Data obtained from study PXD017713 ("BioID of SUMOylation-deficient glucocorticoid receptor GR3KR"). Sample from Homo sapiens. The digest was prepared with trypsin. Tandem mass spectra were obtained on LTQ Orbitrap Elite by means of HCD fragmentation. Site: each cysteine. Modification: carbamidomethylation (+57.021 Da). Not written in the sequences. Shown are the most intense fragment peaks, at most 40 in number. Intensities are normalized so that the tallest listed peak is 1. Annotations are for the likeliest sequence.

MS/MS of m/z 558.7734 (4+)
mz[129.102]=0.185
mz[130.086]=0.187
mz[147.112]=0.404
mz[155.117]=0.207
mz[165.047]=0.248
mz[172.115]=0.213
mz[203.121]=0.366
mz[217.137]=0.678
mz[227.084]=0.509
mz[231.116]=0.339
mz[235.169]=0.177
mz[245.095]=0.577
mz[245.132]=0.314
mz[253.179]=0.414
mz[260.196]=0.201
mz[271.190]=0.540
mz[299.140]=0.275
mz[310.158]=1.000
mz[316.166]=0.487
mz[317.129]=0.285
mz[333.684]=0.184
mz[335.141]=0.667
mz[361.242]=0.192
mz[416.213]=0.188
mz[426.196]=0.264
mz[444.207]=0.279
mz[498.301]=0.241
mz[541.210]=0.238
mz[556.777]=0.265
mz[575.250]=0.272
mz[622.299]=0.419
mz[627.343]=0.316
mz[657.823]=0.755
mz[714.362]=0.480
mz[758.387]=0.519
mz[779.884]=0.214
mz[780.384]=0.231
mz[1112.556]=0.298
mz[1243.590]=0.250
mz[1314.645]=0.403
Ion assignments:
m/z 147.112: y1
m/z 260.196: y2
m/z 361.242: y3
m/z 498.301: y4
m/z 627.343: y5
m/z 758.387: y6
m/z 1112.556: y7
m/z 556.777: y7^2
m/z 1243.590: y8
m/z 622.299: y8^2
m/z 1314.645: y9
m/z 657.823: y9^2
m/z 714.362: y10^2
m/z 779.884: y11^2
m/z 444.207: b5
m/z 575.250: b6
m/z 129.102: y1-18
m/z 130.086: y1-17
m/z 426.196: b5-18
m/z 416.213: a5
m/z 203.121: internal MV-28
m/z 217.137: internal LM-28
m/z 231.116: internal MV
m/z 245.132: internal LM
m/z 316.166: internal MIA
m/z 780.384: y11^2 isotope
What it could be:
1) AGDSLMVMIAMK[Biotin]MEHTIK	highly likely, 90%
PTMs: biotinylation on K12
Elemental formula: C95H162N24O27S5
Cleavages seen: 13 of 17
Protein match: Methylcrotonoyl-CoA carboxylase subunit alpha, mitochondrial (MCCC1, Q96RQ3)
Position in protein: 670-687
Taxon: Homo sapiens
Precursor neutral mass: 2231.064 Da